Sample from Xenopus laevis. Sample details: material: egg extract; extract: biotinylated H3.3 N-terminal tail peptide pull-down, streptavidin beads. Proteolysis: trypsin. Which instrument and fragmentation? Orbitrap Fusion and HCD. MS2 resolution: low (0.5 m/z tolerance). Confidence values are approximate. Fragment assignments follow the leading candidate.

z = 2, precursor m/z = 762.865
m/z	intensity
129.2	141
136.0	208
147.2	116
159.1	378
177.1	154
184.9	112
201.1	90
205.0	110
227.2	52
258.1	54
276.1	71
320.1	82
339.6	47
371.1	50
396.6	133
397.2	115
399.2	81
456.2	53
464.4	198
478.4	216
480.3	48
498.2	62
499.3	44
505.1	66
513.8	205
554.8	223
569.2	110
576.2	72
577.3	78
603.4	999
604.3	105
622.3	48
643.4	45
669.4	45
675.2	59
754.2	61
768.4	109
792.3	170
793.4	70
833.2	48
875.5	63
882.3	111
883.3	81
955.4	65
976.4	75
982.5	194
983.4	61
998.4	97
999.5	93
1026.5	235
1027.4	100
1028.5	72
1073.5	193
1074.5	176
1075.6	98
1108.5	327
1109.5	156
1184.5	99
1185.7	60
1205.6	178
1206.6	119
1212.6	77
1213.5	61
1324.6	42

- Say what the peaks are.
  y1-H2O	129.2
y1	147.2
a2	177.1
b2	205.0
y2-H2O	258.1
y2	276.1
b3	320.1
b4-H2O	399.2
y10++	554.8
y5	577.3
y11++	603.4
b6	643.4
y8	882.3
y8 isotope	883.3
y10	1108.5
y10 isotope	1109.5
y11	1205.6
y11 isotope	1206.6

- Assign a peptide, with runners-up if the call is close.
  GFDPPESAFTTVEK
Reliability: 99%

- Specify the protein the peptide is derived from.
  Coatomer subunit beta' (copb2.S, Q7ZTR0), residues 841 to 854 (other genes whose proteins hold it: 1).